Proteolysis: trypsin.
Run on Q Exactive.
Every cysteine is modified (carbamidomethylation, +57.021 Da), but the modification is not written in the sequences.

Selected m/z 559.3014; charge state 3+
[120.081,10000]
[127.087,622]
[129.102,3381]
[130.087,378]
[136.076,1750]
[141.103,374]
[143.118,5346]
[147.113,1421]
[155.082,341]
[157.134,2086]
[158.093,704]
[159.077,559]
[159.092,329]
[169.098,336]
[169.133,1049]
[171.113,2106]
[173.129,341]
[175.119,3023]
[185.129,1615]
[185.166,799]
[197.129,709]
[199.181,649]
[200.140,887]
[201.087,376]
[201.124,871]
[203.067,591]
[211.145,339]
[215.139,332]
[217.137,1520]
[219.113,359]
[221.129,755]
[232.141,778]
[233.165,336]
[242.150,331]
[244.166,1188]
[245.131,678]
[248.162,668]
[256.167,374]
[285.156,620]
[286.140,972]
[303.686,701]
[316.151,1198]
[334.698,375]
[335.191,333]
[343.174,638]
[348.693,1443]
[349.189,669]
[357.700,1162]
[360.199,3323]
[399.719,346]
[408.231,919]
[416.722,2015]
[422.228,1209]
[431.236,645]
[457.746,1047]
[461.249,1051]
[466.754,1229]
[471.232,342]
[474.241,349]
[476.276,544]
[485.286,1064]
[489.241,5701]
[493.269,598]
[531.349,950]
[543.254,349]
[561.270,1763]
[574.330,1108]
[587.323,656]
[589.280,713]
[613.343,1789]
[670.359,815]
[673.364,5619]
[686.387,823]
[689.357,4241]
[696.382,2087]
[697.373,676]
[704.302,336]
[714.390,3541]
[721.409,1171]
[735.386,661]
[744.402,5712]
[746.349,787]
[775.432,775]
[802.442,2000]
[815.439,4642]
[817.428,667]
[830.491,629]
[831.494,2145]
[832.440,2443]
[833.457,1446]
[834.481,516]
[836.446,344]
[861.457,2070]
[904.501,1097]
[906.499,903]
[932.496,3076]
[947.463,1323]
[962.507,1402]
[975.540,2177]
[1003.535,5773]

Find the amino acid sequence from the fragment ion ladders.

The precursor m/z of 559.3014 at charge 3+ translates to a neutral mass of 1674.882 Da.

y ladder as read from the C-terminus, with water plus a proton (19.018) as the base:
y1 175.119: +156.101 = R
y2 232.141: +57.022 = G
y3 360.199: +128.058 = Q
y4 489.241: +129.042 = E
y6 673.364: +184.123 = a gap consistent with A + L/I
y7 744.402: +71.038 = A
y8 815.439: +71.037 = A
y9 962.507: +147.068 = F
Gap from the last y ion to MH+: 713.38 = an unresolved gap

b ladder as read from the N-terminus, with a proton (1.007) as the base:
b ion 485.286: +484.279 = an unresolved gap
b ion 613.343: +128.057 = Q
b ion 714.390: +101.047 = T
b ion 861.457: +147.067 = F
b ion 932.496: +71.039 = A
b ion 1003.535: +71.039 = A

The steps fix (484.279 Da)QTFAA(184.123 Da)EQGR, where a mass stands for residues that they leave open.

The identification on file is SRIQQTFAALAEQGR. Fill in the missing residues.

484.279 = SRIQ (calculated 484.276)
184.123 = LA (calculated 184.121)
The peptide's calculated mass is 1674.880 Da.

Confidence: 0.99
Peak assignments: {"175.119": "y1", "232.141": "y2", "360.199": "y3", "489.241": "y4", "673.364": "y6", "744.402": "y7", "815.439": "y8", "962.507": "y9", "485.286": "b4", "613.343": "b5", "714.390": "b6", "357.700": "b6²⁺", "861.457": "b7", "431.236": "b7²⁺", "932.496": "b8", "466.754": "b8²⁺", "1003.535": "b9", "158.093": "y1-NH3", "343.174": "y3-NH3", "471.232": "y4-H2O", "543.254": "y5-NH3", "696.382": "b6-H2O", "348.693": "b6-H2O²⁺", "349.189": "b6-NH3²⁺", "422.228": "b7-H2O²⁺", "457.746": "b8-H2O²⁺", "493.269": "b9-H2O²⁺", "904.501": "a8", "975.540": "a9", "157.134": "internal-AL-CO", "185.129": "internal-AL", "201.087": "internal-AE", "219.113": "internal-FA", "242.150": "internal-IQ", "256.167": "internal-AAL", "120.081": "imm F"}